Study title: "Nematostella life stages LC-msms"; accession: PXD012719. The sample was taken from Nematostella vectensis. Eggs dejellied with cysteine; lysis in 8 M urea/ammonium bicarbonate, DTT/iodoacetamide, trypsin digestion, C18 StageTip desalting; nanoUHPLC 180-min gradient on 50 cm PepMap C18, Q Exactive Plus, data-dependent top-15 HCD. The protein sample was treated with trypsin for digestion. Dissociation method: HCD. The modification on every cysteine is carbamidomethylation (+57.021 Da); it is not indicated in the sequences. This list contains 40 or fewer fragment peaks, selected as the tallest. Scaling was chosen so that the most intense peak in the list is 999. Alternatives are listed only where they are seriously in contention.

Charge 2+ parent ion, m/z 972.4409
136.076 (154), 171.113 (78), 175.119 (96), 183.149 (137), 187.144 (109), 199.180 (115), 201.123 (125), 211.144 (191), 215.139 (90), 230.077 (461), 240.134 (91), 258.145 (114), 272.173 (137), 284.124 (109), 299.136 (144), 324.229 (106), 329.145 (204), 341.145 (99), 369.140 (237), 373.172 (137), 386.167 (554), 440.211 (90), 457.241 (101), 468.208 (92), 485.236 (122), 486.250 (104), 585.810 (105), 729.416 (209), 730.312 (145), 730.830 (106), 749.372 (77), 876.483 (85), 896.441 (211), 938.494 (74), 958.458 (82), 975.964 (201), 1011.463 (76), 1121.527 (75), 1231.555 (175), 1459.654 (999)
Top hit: DNVGVPMGYDFWYQPR [0.99]
Modified residues: none
Mass error: +0.0 ppm
Protein match: Methanethiol oxidase (NEMVEDRAFT_v1g105540, A7S5L3)
Organism: Nematostella vectensis
Order taken from the database: D1-N2, P6-M7, G8-Y9, W12-Q14
Annotation:
136.076 154 imm(Y)
171.113 78 none
175.119 96 y1+
183.149 137 none
187.144 109 none
199.180 115 none
201.123 125 none
211.144 191 none
215.139 90 none
230.077 461 b2+
240.134 91 none
258.145 114 none
272.173 137 y2+
284.124 109 none
299.136 144 none
324.229 106 none
329.145 204 b3+
341.145 99 none
369.140 237 b4-NH3+
373.172 137 none
386.167 554 b4+
440.211 90 none
457.241 101 a5+
468.208 92 b5-NH3+
485.236 122 b5+
486.250 104 none
585.810 105 none
729.416 209 none
730.312 145 none
730.830 106 none
749.372 77 y5+
876.483 85 none
896.441 211 y6+
938.494 74 none
958.458 82 none
975.964 201 none
1011.463 76 y7+
1121.527 75 none
1231.555 175 y9+
1459.654 999 y11+